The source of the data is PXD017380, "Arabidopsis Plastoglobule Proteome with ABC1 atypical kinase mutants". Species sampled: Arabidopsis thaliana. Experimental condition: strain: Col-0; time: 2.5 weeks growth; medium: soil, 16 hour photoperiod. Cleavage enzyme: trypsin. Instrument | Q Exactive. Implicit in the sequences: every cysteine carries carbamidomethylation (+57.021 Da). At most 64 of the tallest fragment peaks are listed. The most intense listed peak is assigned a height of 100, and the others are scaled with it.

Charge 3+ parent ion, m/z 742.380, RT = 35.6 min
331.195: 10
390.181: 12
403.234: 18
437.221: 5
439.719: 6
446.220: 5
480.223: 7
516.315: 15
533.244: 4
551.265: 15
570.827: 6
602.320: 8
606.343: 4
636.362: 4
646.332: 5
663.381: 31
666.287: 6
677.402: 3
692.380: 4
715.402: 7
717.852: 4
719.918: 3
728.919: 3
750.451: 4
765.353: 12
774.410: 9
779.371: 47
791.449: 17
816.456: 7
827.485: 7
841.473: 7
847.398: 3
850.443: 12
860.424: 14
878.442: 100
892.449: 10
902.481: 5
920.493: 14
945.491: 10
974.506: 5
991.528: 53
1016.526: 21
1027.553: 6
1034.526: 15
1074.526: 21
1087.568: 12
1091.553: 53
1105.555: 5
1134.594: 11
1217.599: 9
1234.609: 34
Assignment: LGEHNIDVLE(+14.02)GNEQFINAAK
Est. probability: 90%
Modifications: methylation on E10
Elemental formula: C97H153N27O33
Backbone bonds with an ion: 12 of 19
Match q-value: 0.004
Organism: Sus scrofa
Stretches of unproven order: L1-H4, I6-D7, N17-K20
Annotated peaks:
b7^2+	390.18
y4	403.23
b4	437.22
b8^2+	439.72
internal HNID	480.22
y5	516.32
b5-H2O	533.24
b5	551.27
b6-H2O	646.33
y6	663.38
b13^2+	717.85
y7-NH3	774.41
b7	779.37
y7	791.45
a8	850.44
b8-H2O	860.42
b8	878.44
y8-H2O	902.48
y8	920.49
b9-NH3	974.51
b9	991.53
y9-H2O	1016.53
y9	1034.53
y10-NH3	1074.53
y10	1091.55
b10	1134.59
y11-NH3	1217.60
y11	1234.61